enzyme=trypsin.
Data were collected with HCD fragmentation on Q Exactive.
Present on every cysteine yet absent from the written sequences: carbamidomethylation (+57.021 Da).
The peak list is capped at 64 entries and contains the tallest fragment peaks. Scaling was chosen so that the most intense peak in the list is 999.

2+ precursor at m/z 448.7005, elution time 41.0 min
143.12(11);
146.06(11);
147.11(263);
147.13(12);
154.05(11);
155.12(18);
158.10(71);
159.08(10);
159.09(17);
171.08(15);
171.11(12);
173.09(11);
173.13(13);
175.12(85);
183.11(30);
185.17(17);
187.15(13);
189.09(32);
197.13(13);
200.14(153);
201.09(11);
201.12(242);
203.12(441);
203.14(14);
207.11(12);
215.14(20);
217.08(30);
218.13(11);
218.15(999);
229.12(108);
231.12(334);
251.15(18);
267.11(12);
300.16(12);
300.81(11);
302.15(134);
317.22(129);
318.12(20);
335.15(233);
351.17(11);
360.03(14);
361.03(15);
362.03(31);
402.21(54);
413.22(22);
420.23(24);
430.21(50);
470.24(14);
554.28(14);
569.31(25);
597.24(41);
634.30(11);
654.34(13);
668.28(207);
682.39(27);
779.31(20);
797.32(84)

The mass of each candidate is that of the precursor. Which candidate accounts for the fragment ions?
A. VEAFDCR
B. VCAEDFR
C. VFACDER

Answer A: VEAFDCR. Count the b and y ions that match: 7 for A, 2 for B and 2 for C.

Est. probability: 99%
Peak assignments: 175.12: y1 | 335.15: y2 | 597.24: y4 | 668.28: y5 | 797.32: y6 | 229.12: b2 | 300.16: b3 | 318.12: y2-NH3 | 779.31: y6-H2O | 201.12: a2